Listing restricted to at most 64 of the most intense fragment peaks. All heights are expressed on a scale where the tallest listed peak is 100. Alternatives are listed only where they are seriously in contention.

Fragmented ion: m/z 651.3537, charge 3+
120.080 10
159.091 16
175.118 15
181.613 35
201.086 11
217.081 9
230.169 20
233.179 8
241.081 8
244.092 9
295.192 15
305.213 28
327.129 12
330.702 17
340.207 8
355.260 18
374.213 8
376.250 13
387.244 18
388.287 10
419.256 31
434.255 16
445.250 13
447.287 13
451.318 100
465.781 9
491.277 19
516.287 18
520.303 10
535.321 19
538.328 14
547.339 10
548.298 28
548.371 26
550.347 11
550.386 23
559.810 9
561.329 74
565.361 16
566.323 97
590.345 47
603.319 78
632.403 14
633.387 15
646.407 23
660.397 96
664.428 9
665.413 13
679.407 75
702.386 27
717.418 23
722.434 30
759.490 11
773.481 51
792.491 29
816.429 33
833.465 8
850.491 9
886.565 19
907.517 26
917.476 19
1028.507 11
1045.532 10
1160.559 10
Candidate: [TMTpro]-NFILDQTNVSAAAQR (99%)
Modified residues: a TMTpro tag on the N-terminus
Molecular formula: C78[13C]7H139N23[15N]2O27
Mass error: -2.8 ppm
Backbone bonds with an ion: 13 of 14
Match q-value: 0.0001
Taxon: Homo sapiens
Annotation:
566.32,b2
603.32,y6
679.41,b3
816.43,y8
419.26,b1
792.49,b4
305.21,whole tag
702.39,y7
907.52,b5
917.48,y9
516.29,y5
175.12,y1
538.33,a2
445.25,y4
1028.51,y10-NH3
1160.56,y11
120.08,imm(F)
1045.53,y10
374.21,y3

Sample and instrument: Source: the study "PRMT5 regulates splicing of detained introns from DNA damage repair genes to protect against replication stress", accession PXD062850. Sampled organism(s): Homo sapiens. Sample details: material: Merkel cell carcinoma cells. The protease used was trypsin. Instrument: Orbitrap Eclipse; fragmentation: HCD.